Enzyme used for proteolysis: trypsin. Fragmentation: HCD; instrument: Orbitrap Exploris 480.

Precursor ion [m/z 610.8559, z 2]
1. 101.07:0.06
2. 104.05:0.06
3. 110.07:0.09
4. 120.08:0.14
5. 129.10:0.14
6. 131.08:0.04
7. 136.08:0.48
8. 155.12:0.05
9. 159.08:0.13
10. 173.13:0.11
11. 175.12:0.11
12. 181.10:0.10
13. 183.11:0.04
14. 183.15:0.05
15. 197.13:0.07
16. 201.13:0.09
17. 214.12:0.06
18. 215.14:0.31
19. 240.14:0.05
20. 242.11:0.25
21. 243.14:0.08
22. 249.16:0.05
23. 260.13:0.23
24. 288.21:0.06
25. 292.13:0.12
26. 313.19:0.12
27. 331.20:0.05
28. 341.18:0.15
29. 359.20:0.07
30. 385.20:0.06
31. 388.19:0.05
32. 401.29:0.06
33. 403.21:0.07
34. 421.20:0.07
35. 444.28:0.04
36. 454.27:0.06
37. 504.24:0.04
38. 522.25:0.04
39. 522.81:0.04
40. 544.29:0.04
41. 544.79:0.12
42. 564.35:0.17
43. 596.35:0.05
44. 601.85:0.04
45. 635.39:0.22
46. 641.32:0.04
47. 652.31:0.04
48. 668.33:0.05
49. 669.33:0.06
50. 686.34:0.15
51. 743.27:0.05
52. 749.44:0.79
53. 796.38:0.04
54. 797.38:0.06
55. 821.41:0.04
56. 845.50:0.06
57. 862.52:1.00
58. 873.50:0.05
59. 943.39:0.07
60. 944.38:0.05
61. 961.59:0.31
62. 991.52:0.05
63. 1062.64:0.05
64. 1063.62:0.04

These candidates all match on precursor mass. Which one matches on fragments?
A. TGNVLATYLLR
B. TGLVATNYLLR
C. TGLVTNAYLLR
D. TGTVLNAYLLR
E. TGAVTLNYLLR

Choice D, TGTVLNAYLLR. b and y ions matched: 6 for A, 6 for B, 8 for C, 12 for D and 6 for E.

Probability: 0.99
Identified fragments: a2 = 131.08, immonium Y = 136.08, b2 = 159.08, TV-CO internal = 173.13, y1 = 175.12, TV-H2O internal = 183.11, TV internal = 201.13, b3-H2O = 242.11, b3 = 260.13, y2 = 288.21, a4 = 331.20, b4-H2O = 341.18, b4 = 359.20, y3 = 401.29, b5-H2O = 454.27, y9-H2O^2+ = 522.81, y4 = 564.35, precursor-H2O^2+ = 601.85, y5 = 635.39, y6 = 749.44, y7-NH3 = 845.50, y7 = 862.52, y8 = 961.59, y9 = 1062.64